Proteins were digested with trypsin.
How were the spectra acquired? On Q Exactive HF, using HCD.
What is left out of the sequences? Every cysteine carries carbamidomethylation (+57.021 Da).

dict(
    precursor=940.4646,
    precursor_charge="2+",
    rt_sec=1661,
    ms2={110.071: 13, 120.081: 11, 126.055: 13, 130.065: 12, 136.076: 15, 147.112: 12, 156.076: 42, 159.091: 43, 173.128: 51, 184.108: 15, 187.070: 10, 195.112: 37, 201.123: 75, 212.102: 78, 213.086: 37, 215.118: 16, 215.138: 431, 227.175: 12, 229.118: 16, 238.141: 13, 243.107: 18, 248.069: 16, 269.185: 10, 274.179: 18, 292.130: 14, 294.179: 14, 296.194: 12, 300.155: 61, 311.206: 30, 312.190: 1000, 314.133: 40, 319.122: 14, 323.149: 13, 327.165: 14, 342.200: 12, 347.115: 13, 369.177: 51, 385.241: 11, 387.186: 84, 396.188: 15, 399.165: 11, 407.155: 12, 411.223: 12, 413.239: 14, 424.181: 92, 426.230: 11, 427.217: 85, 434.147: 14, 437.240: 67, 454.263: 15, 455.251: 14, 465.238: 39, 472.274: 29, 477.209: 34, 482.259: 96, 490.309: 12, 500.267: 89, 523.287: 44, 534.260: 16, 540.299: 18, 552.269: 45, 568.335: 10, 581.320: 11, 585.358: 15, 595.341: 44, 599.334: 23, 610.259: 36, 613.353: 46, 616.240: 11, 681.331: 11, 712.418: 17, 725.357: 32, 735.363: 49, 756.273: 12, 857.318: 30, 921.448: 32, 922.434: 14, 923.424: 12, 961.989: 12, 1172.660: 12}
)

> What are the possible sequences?
SLADLIVSCWPDPNPPV [99%]

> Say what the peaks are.
159.091: imm W, 173.128: a2, 184.108: int. PN-CO, 187.070: int. AD, 195.112: int. PP, 201.123: b2, 212.102: int. PN, 213.086: int. PD, 215.138: y2, 227.175: int. LI, 229.118: int. DL, 248.069: int. SC, 294.179: y3-H2O, 300.155: int. LAD, 312.190: y3, 319.122: int. CW-CO, 342.200: int. DLI, 347.115: int. CW, 369.177: b4-H2O, 387.186: b4, 399.165: int. WPD, 413.239: int. LADL, 424.181: int. PDPN, 426.230: y4, 434.147: int. SCW, 472.274: a5, 482.259: b5-H2O, 500.267: b5, 523.287: y5, 585.358: a6, 595.341: b6-H2O, 613.353: b6, 712.418: b7, 735.363: y7, 921.448: y8